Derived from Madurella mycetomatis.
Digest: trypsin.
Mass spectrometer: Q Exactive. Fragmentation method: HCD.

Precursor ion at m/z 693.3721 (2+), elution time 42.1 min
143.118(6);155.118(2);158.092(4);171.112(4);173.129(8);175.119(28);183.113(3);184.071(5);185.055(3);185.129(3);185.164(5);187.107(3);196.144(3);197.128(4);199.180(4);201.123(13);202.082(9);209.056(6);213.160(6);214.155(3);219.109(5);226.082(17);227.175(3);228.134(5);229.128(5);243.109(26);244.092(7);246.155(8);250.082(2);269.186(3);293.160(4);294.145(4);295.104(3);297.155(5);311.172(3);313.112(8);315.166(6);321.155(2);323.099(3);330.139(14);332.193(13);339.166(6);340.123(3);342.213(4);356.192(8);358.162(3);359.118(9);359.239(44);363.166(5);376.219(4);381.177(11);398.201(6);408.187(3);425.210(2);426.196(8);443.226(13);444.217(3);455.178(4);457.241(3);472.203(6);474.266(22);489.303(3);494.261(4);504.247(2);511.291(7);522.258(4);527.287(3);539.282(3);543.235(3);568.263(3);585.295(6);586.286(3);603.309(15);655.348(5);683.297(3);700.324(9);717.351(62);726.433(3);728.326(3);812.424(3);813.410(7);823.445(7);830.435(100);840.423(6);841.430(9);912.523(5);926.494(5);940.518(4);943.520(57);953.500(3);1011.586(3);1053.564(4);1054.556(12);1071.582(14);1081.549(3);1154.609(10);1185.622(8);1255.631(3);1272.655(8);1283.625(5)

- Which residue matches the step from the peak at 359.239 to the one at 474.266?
  Taking the difference yields 115.027, in agreement with aspartate (D), residue mass 115.027.

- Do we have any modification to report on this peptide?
  No modifications to list.

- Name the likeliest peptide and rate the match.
  LSNQLLNEDLAR
Conf.: very high, 99%

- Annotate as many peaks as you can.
  158.092  y1-NH3
173.129  a2
175.119  y1
183.113  b2-H2O
184.071  SN-H2O internal
185.129  LA internal
199.180  LL-CO internal
201.123  b2
202.082  SN internal
226.082  NE-H2O internal
227.175  LL internal
228.134  LN internal
229.128  y2-NH3
243.109  NQ internal
244.092  NE internal
246.155  y2
297.155  b3-H2O
315.166  b3
330.139  SNQ internal
342.213  y3-NH3
356.192  NQL internal
358.162  EDL internal
359.118  NED internal
359.239  y3
425.210  b4-H2O
426.196  b4-NH3
443.226  b4
457.241  y4-NH3
472.203  LNED internal
474.266  y4
527.287  y9-H2O++
539.282  b5-NH3
585.295  y5-H2O
586.286  y5-NH3
603.309  y5
700.324  y6-NH3
717.351  y6
812.424  y7-H2O
813.410  y7-NH3
830.435  y7
926.494  y8-NH3
943.520  y8
1053.564  y9-H2O
1054.556  y9-NH3
1071.582  y9
1185.622  y10
1255.631  y11-NH3
1272.655  y11

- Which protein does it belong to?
  methionine--tRNA ligase (MMYC01_204748, A0A175W5W1), residues 505 to 516.

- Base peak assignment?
  The signal at m/z 830.435 is annotated y7: the last 7 residues (LNEDLAR), charge 1+.

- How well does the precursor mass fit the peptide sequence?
  Expected m/z 693.3728; deviation -1.0 ppm.